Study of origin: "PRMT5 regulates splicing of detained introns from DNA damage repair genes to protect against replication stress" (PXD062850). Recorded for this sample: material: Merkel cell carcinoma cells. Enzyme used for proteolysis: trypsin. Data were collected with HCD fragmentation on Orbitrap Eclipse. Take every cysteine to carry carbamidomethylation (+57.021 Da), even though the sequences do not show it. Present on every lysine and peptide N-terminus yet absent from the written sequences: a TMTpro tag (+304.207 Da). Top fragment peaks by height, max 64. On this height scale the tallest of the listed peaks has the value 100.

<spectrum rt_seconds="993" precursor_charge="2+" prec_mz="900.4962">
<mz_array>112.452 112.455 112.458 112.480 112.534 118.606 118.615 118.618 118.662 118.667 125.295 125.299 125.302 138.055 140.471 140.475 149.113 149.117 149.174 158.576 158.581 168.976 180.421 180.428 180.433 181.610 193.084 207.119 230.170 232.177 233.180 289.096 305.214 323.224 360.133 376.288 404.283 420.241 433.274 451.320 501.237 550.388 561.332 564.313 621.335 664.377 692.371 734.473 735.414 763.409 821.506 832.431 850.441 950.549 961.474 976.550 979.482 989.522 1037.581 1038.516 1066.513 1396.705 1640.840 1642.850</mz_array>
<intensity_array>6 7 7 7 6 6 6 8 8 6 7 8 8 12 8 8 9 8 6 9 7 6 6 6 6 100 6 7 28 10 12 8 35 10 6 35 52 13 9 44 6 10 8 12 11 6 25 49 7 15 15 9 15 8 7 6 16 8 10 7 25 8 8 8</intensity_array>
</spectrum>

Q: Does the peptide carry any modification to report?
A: No modifications to list.

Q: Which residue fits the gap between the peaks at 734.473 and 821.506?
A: The observed gap, 87.033, agrees with the residue mass of serine (S), 87.032.

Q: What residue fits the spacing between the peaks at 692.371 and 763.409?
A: With a residue mass of 71.037, alanine (A) matches the gap of 71.038.

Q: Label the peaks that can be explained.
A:
* 451.320 = y(1)
* 550.388 = y(2)
* 734.473 = y(4)
* 821.506 = y(5)
* 950.549 = y(6)
* 1037.581 = y(7)
* 1396.705 = y(11)
* 404.283 = b(1)
* 564.313 = b(2)
* 621.335 = b(3)
* 692.371 = b(4)
* 763.409 = b(5)
* 850.441 = b(6)
* 979.482 = b(7)
* 1066.513 = b(8)
* 832.431 = b(6)-H2O
* 961.474 = b(7)-H2O
* 376.288 = a(1)
* 664.377 = a(4)
* 735.414 = a(5)
* 1038.516 = a(8)
* 289.096 = int. CGA
* 360.133 = int. CGAA
* 305.214 = cleaved tag

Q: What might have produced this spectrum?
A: VCGAASESPSVK
Estimated confidence: near certain, 99%

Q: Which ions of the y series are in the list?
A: y1, y2, y4, y5, y6, y7 and y11.

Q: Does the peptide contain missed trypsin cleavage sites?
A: Count: 0.